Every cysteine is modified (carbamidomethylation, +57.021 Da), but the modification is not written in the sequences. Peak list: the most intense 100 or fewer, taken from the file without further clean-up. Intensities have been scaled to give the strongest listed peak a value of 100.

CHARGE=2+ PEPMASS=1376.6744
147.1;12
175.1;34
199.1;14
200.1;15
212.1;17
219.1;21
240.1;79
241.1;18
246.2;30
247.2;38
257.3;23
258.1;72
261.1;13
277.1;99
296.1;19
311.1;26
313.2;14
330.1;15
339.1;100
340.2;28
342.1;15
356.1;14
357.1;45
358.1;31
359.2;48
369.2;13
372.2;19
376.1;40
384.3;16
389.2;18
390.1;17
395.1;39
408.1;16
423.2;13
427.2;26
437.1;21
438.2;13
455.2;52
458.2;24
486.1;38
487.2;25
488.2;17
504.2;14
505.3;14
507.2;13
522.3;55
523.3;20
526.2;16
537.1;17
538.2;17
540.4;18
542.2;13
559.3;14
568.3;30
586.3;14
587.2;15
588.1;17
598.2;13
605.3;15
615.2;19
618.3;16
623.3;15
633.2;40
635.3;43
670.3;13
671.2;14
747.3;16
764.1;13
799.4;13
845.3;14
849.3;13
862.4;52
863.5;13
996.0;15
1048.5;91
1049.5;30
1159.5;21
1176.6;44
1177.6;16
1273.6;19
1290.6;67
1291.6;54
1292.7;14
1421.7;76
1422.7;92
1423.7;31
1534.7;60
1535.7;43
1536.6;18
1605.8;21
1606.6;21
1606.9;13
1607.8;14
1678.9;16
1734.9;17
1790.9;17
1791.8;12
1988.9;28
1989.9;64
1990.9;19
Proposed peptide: EQVFEMPTGGAAIMNQGENLLYLAR
Estimated probability: 99%
Modifications: none; Formula: C120H190N32O38S2; Monoisotopic mass: 2751.3360 Da; Error: -0.6 ppm; Matched intensity: 50%; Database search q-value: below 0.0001; Organism: Trichodesmium erythraeum; Observed mass: 2751.334 Da; Order not fixed by the main ion series: E1-Q2, F4-E5, P7-T8, G9-A11, G17-E18, N19-L20
Fragment annotation:
  175.1 y1
  240.1 b2-H2O
  246.2 y2
  258.1 b2
  339.1 b3-H2O
  342.1 y3-NH3
  357.1 b3
  359.2 y3
  486.1 b4-H2O
  504.2 b4 or y4-H2O
  522.3 y4
  523.3 y4 13C
  605.3 a5
  615.2 b5-H2O
  618.3 y5-NH3
  633.2 b5
  635.3 y5
  747.3 b6-NH3
  764.1 b6
  862.4 y7
  863.5 y7 13C
  1048.5 y9
  1049.5 y9 13C
  1159.5 y10-NH3
  1176.6 y10
  1177.6 y10 13C
  1273.6 y11-NH3
  1290.6 y11
  1291.6 y11 13C
  1421.7 y12
  1534.7 y13
  1535.7 y13 13C
  1605.8 y14
  1606.6 y14 13C
  1790.9 y17
  1791.8 y17 13C
  1988.9 y19

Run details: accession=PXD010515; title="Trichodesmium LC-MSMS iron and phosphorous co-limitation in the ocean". Sample species: Trichodesmium erythraeum IMS101. Trichodesmium erythraeum IMS101 was grown under replete, iron-limited, phosphorus-limited and Fe/P co-limited conditions. Cell lines had been selected under 380 or 750 ppm CO2 for about 7 years. The study compares label-free proteomes across nutrient and CO2 treatments with three biological replicates each. Experimental condition: strain: IMS101. Enzymatic digestion was performed using trypsin. MS instrument: Orbitrap Fusion. Fragment m/z values are accurate only to about 0.5.